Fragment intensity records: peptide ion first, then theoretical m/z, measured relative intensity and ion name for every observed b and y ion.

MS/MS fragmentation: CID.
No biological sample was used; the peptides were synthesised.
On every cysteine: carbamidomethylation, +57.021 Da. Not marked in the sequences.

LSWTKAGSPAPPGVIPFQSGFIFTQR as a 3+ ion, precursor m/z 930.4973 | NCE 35
> {303.178, 10} y(2)+
> {404.225, 40} y(3)+
> {416.222, 10} b(8)++
> {464.748, 110} b(9)++
> {488.250, 40} b(4)+
> {542.283, 20} y(9)++
> {551.294, 140} y(4)+
> {615.817, 20} y(10)++
> {616.345, 50} b(5)+
> {625.830, 20} b(13)++
> {664.378, 940} y(5)+
> {675.364, 250} b(14)++
> {687.382, 50} b(6)+
> {720.885, 260} y(12)++
> {731.906, 170} b(15)++
> {744.404, 90} b(7)+
> {770.420, 30} y(13)++
> {780.433, 20} b(16)++
> {798.930, 50} y(14)++
> {811.446, 60} y(6)+
> {831.436, 120} b(8)+
> {847.457, 100} y(15)++
> {853.967, 40} b(17)++
> {868.468, 160} y(7)+
> {895.983, 920} y(16)++
> {917.996, 60} b(18)++
> {955.500, 160} y(8)+
> {961.512, 70} b(19)++
> {980.028, 110} y(18)++
> {990.023, 40} b(20)++
> {999.526, 450} b(10)+
> {1023.544, 90} y(19)++
> {1052.055, 50} y(20)++
> {1063.557, 60} b(21)++
> {1083.558, 100} y(9)+
> {1087.573, 130} y(21)++
> {1096.579, 50} b(11)+
> {1120.099, 50} b(22)++
> {1151.621, 60} y(22)++
> {1193.631, 60} b(12)+
> {1202.145, 20} y(23)++
> {1230.627, 50} y(10)+
> {1244.157, 30} b(24)++
> {1250.653, 10} b(13)+
> {1295.184, 30} y(24)++
> {1308.187, 40} b(25)++
> {1327.679, 1000} y(11)+
> {1338.700, 20} y(25)++
> {1349.721, 120} b(14)+
> {1440.763, 100} y(12)+
> {1462.805, 360} b(15)+
> {1693.906, 10} y(15)+

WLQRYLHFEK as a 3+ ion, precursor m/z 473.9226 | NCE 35
> {147.113, 53} y(1)+
> {280.645, 53} y(4)++
> {300.171, 79} b(2)+
> {374.200, 26} b(5)++
> {423.224, 132} y(3)+
> {430.742, 79} b(6)++
> {496.769, 105} y(7)++
> {499.272, 105} b(7)++
> {560.283, 1000} y(4)+
> {572.806, 53} b(8)++
> {617.341, 553} y(9)++
> {637.327, 710} b(9)++
> {747.394, 79} b(5)+
> {860.478, 53} b(6)+

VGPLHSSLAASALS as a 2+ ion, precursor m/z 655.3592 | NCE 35
> {219.134, 56} y(2)+
> {377.203, 56} y(4)+
> {448.240, 44} y(5)+
> {467.261, 44} b(10)++
> {504.293, 33} b(5)+
> {510.777, 100} b(11)++
> {519.277, 44} y(6)+
> {528.788, 111} y(11)++
> {546.296, 1000} b(12)++
> {577.314, 44} y(12)++
> {591.325, 22} b(6)+
> {602.838, 844} b(13)++
> {632.361, 22} y(7)+
> {678.357, 11} b(7)+
> {791.441, 89} b(8)+
> {862.478, 156} b(9)+
> {933.515, 333} b(10)+
> {943.484, 11} y(10)+
> {1020.547, 111} b(11)+
> {1091.584, 278} b(12)+

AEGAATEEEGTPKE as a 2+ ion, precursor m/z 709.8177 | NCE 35
> {201.087, 20} b(2)+
> {258.108, 80} b(3)+
> {276.155, 80} y(2)+
> {329.146, 120} b(4)+
> {373.208, 1000} y(3)+
> {395.185, 10} y(7)++
> {400.183, 70} b(5)+
> {474.256, 200} y(4)+
> {501.230, 50} b(6)+
> {510.230, 20} y(9)++
> {531.277, 200} y(5)+
> {545.749, 30} y(10)++
> {581.267, 10} y(11)++
> {609.778, 270} y(12)++
> {630.273, 80} b(7)+
> {636.291, 40} b(13)++
> {660.320, 230} y(6)+
> {674.299, 50} y(13)++
> {759.316, 100} b(8)+
> {789.362, 320} y(7)+
> {888.358, 190} b(9)+
> {918.405, 440} y(8)+
> {945.380, 150} b(10)+
> {1019.453, 830} y(9)+
> {1046.427, 920} b(11)+
> {1090.490, 660} y(10)+
> {1143.480, 80} b(12)+
> {1161.527, 60} y(11)+
> {1218.548, 410} y(12)+
> {1271.575, 20} b(13)+

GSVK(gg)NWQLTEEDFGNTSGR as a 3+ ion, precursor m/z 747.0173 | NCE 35
> {232.140, 60} y(2)+
> {243.637, 30} b(4)++
> {244.129, 20} b(3)+
> {300.659, 20} b(5)++
> {319.172, 140} y(3)+
> {369.680, 20} y(7)++
> {393.698, 10} b(6)++
> {420.220, 220} y(4)+
> {427.194, 30} y(8)++
> {457.728, 40} b(7)++
> {486.267, 230} b(4)+
> {491.715, 60} y(9)++
> {514.270, 90} b(8)++
> {534.263, 290} y(5)+
> {556.236, 180} y(10)++
> {564.793, 150} b(9)++
> {591.284, 1000} y(6)+
> {600.310, 170} b(5)+
> {606.760, 320} y(11)++
> {629.315, 150} b(10)++
> {663.302, 350} y(12)++
> {693.836, 310} b(11)++
> {727.331, 260} y(13)++
> {738.353, 450} y(7)+
> {751.350, 50} b(12)++
> {786.389, 240} b(6)+
> {820.371, 210} y(14)++
> {824.884, 410} b(13)++
> {853.380, 660} y(8)+
> {877.392, 270} y(15)++
> {910.416, 250} b(15)++
> {914.448, 260} b(7)+
> {960.940, 180} b(16)++
> {982.422, 460} y(9)+
> {998.461, 130} y(16)++
> {1004.456, 270} b(17)++
> {1027.532, 270} b(8)+
> {1032.967, 90} b(18)++
> {1047.996, 50} y(17)++
> {1091.512, 40} y(18)++
> {1111.465, 210} y(10)+
> {1128.580, 100} b(9)+
> {1212.513, 110} y(11)+
> {1257.622, 40} b(10)+
> {1325.597, 20} y(12)+
> {1386.665, 10} b(11)+
> {1501.692, 20} b(12)+

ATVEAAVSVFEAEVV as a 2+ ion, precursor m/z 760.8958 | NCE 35
> {272.160, 58} b(3)+
> {346.197, 38} y(3)+
> {401.203, 77} b(4)+
> {417.234, 58} y(4)+
> {472.240, 77} b(5)+
> {543.277, 135} b(6)+
> {546.277, 96} y(5)+
> {642.346, 942} b(7)+
> {693.345, 1000} y(6)+
> {729.378, 308} b(8)+
> {792.414, 115} y(7)+
> {828.446, 308} b(9)+
> {879.446, 827} y(8)+
> {975.515, 154} b(10)+
> {978.514, 173} y(9)+
> {1049.551, 77} y(10)+
> {1104.557, 96} b(11)+
> {1120.589, 58} y(11)+
> {1175.594, 58} b(12)+
> {1249.631, 77} y(12)+
> {1304.637, 346} b(13)+
> {1403.705, 38} b(14)+

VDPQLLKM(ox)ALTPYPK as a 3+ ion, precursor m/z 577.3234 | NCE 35
> {215.103, 20} b(2)+
> {244.166, 140} y(2)+
> {252.644, 20} y(4)++
> {303.168, 20} y(5)++
> {359.710, 10} y(6)++
> {395.229, 20} y(7)++
> {397.742, 240} b(7)++
> {407.229, 30} y(3)+
> {440.214, 30} b(4)+
> {468.747, 410} y(8)++
> {471.260, 740} b(8)++
> {504.282, 420} y(4)+
> {506.778, 450} b(9)++
> {532.794, 50} y(9)++
> {553.298, 70} b(5)+
> {563.320, 1000} b(10)++
> {589.336, 10} y(10)++
> {605.329, 710} y(5)+
> {613.844, 510} b(11)++
> {662.371, 20} b(12)++
> {666.382, 60} b(6)+
> {709.907, 20} y(12)++
> {718.413, 270} y(6)+
> {743.902, 240} b(13)++
> {789.451, 340} y(7)+
> {792.429, 130} b(14)++
> {794.477, 230} b(7)+
> {815.947, 20} y(14)++
> {936.486, 250} y(8)+
> {941.512, 40} b(8)+
> {1012.550, 50} b(9)+
> {1226.681, 10} b(11)+

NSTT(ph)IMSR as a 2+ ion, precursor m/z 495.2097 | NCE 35
> {175.119, 150} y(1)+
> {202.082, 170} b(2)+
> {253.641, 20} y(4)++
> {262.151, 350} y(2)+
> {303.130, 40} b(3)+
> {344.148, 10} y(5)++
> {393.191, 1000} y(3)+
> {394.672, 240} y(6)++
> {438.188, 340} y(7)++
> {484.144, 140} b(4)+
> {506.276, 260} y(4)+
> {597.228, 130} b(5)+
> {687.290, 160} y(5)+
> {728.268, 70} b(6)+
> {788.337, 390} y(6)+
> {815.300, 40} b(7)+
> {875.369, 40} y(7)+

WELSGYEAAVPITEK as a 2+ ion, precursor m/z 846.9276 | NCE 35
> {316.129, 70} b(2)+
> {377.203, 70} y(3)+
> {429.213, 40} b(3)+
> {490.287, 10} y(4)+
> {516.245, 20} b(4)+
> {573.267, 20} b(5)+
> {587.340, 1000} y(5)+
> {589.309, 10} y(11)++
> {686.408, 240} y(6)+
> {689.367, 80} y(13)++
> {736.330, 70} b(6)+
> {757.445, 200} y(7)+
> {828.483, 250} y(8)+
> {865.373, 50} b(7)+
> {936.410, 70} b(8)+
> {957.525, 270} y(9)+
> {1007.447, 140} b(9)+
> {1106.515, 460} b(10)+
> {1120.589, 110} y(10)+
> {1177.610, 190} y(11)+
> {1264.642, 220} y(12)+
> {1316.652, 60} b(12)+
> {1377.726, 170} y(13)+
> {1546.742, 10} b(14)+

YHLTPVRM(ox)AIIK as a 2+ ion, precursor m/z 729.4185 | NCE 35
> {260.197, 26} y(2)+
> {301.130, 167} b(2)+
> {373.281, 26} y(3)+
> {374.231, 26} y(6)++
> {414.214, 128} b(3)+
> {423.765, 13} y(7)++
> {444.318, 13} y(4)+
> {472.292, 26} y(8)++
> {515.261, 90} b(4)+
> {522.815, 26} y(9)++
> {543.282, 115} b(9)++
> {579.357, 38} y(10)++
> {591.353, 38} y(5)+
> {599.824, 218} b(10)++
> {647.887, 103} y(11)++
> {656.366, 179} b(11)++
> {711.382, 1000} b(6)+
> {747.455, 38} y(6)+
> {846.523, 26} y(7)+
> {943.576, 167} y(8)+
> {1044.623, 103} y(9)+
> {1085.556, 13} b(9)+
> {1157.708, 128} y(10)+
> {1198.640, 167} b(10)+
> {1311.724, 103} b(11)+

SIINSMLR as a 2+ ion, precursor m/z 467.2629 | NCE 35
> {175.119, 40} y(1)+
> {201.123, 290} b(2)+
> {288.203, 40} y(2)+
> {314.207, 90} b(3)+
> {367.205, 210} y(6)++
> {419.243, 60} y(3)+
> {423.747, 30} y(7)++
> {428.250, 60} b(4)+
> {506.276, 110} y(4)+
> {515.282, 20} b(5)+
> {620.318, 350} y(5)+
> {646.323, 20} b(6)+
> {733.403, 1000} y(6)+
> {759.407, 30} b(7)+

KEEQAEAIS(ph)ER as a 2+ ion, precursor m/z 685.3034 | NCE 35
> {258.145, 100} b(2)+
> {304.162, 510} y(2)+
> {387.187, 160} b(3)+
> {392.665, 20} y(6)++
> {471.160, 550} y(3)+
> {515.246, 80} b(4)+
> {556.735, 10} y(9)++
> {584.244, 110} y(4)+
> {586.283, 230} b(5)+
> {598.248, 70} b(10)++
> {621.256, 1000} y(10)++
> {655.281, 460} y(5)+
> {715.326, 370} b(6)+
> {784.324, 150} y(6)+
> {786.363, 260} b(7)+
> {855.361, 170} y(7)+
> {899.447, 580} b(8)+
> {983.419, 40} y(8)+
> {1066.445, 20} b(9)+
> {1112.462, 130} y(9)+
> {1195.488, 80} b(10)+
> {1241.505, 100} y(10)+

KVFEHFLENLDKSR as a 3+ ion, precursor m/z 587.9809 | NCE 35
> {175.119, 20} y(1)+
> {228.171, 20} b(2)+
> {262.151, 40} y(2)+
> {309.682, 20} y(5)++
> {366.704, 90} y(6)++
> {375.239, 10} b(3)+
> {390.246, 150} y(3)+
> {394.708, 20} b(6)++
> {431.225, 30} y(7)++
> {451.250, 40} b(7)++
> {487.767, 70} y(8)++
> {504.282, 40} b(4)+
> {505.273, 180} y(4)+
> {515.771, 70} b(8)++
> {561.301, 190} y(9)++
> {572.793, 70} b(9)++
> {618.357, 70} y(5)+
> {629.831, 310} y(10)++
> {641.341, 90} b(5)+
> {686.848, 80} b(11)++
> {694.352, 130} y(11)++
> {732.400, 160} y(6)+
> {750.896, 70} b(12)++
> {767.886, 1000} y(12)++
> {788.409, 50} b(6)+
> {794.412, 40} b(13)++
> {817.420, 910} y(13)++
> {861.442, 100} y(7)+
> {901.493, 20} b(7)+
> {974.527, 70} y(8)+
> {1030.536, 40} b(8)+
> {1121.595, 30} y(9)+

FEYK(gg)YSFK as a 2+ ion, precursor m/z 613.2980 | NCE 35
> {277.118, 370} b(2)+
> {294.181, 60} y(2)+
> {381.213, 180} y(3)+
> {440.182, 60} b(3)+
> {466.711, 50} b(6)++
> {475.243, 570} y(6)++
> {539.764, 40} y(7)++
> {544.277, 370} y(4)+
> {682.320, 180} b(4)+
> {786.414, 290} y(5)+
> {845.383, 120} b(5)+
> {932.415, 100} b(6)+
> {949.478, 1000} y(6)+
> {1078.520, 50} y(7)+
> {1079.483, 130} b(7)+